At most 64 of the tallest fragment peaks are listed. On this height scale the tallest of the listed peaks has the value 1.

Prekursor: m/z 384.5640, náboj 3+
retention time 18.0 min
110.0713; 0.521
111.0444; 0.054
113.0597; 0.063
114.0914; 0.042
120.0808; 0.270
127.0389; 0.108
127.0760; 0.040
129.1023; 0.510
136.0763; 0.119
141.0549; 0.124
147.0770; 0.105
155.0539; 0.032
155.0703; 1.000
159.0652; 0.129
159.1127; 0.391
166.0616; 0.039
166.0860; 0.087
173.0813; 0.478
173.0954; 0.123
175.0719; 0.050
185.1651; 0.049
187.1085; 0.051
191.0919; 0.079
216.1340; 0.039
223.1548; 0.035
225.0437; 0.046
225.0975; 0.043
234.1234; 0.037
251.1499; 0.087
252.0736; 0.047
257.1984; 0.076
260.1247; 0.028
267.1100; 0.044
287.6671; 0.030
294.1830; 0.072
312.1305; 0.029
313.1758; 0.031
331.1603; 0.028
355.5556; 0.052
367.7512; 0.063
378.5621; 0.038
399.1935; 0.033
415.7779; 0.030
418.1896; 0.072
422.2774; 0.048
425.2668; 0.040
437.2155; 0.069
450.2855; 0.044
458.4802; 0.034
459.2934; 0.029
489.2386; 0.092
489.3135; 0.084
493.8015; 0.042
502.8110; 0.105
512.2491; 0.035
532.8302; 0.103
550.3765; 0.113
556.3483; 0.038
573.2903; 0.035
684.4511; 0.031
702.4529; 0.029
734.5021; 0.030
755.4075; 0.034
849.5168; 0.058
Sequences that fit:
1. SSKDAIKKKF (near certain, 99%)
Fragment annotation: [(120.0808, "immonium F"), (147.0770, "a2+"), (166.0860, "y1+"), (175.0719, "b2+"), (294.1830, "y2+"), (331.1603, "int SKD"), (355.5556, "y9+++"), (367.7512, "y6++"), (378.5621, "parent-H2O+++"), (418.1896, "b4+"), (422.2774, "y3+"), (425.2668, "y7++"), (489.2386, "b5+"), (489.3135, "y8++"), (493.8015, "b9++"), (532.8302, "y9++"), (550.3765, "y4+"), (734.5021, "y6+"), (849.5168, "y7+")]

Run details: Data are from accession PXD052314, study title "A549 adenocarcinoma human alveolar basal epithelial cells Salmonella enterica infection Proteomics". Organisms in this study: Escherichia coli and Homo sapiens. The sample: strain: A549; material: cells. The experiment did not involve protease digestion of the sample. Instrument = Orbitrap Exploris 480; fragmentation = HCD.